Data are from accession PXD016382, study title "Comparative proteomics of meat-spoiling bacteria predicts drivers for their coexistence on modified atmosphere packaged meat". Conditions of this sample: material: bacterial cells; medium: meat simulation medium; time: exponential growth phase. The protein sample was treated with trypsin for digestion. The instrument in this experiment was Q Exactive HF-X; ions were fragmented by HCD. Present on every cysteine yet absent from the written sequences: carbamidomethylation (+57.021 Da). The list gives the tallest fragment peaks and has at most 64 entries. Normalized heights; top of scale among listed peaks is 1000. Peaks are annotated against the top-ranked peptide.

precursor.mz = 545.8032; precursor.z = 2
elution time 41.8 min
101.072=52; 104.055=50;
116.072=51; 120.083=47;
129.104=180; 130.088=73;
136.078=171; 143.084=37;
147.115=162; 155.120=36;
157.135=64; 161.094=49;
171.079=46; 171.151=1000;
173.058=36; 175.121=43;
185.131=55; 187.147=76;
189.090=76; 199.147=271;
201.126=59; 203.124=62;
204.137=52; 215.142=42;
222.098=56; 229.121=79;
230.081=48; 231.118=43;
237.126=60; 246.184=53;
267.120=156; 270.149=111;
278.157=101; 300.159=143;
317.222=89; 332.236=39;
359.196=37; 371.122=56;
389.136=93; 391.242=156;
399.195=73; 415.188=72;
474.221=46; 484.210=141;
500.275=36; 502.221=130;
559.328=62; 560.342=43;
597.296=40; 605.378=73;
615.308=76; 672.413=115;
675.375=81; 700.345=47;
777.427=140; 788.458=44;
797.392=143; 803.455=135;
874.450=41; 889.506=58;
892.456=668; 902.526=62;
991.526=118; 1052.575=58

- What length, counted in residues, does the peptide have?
  The peptide has 10 residues.

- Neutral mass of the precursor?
  Mass (neutral) 1089.592 Da, computed as (m/z − 1.00728) × 2.

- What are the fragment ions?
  {"y1 +K": 147.115, "y2 +M": 278.157, "y3 +I": 391.242, "y5 +TI": 605.378, "y7 +GD": 777.427, "y8 +D": 892.456, "y9 +V": 991.526, "b2 +VV": 199.147, "y1-H2O": 129.104, "y1-NH3": 130.088, "y8-H2O": 874.450, "a2": 171.151, "int. DG": 173.058, "int. TI-CO": 187.147, "int. TI": 215.142, "int. DGDT": 389.136, "imm. M": 104.055}

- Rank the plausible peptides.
    VVDGDTIIMK (confidence 0.99)
Probably mixed in: STVMLNQLGK (2+), giving b2 189.090, y2 204.137, y3 317.222, y5 559.328, y6 672.413, y7 803.455, y8 902.526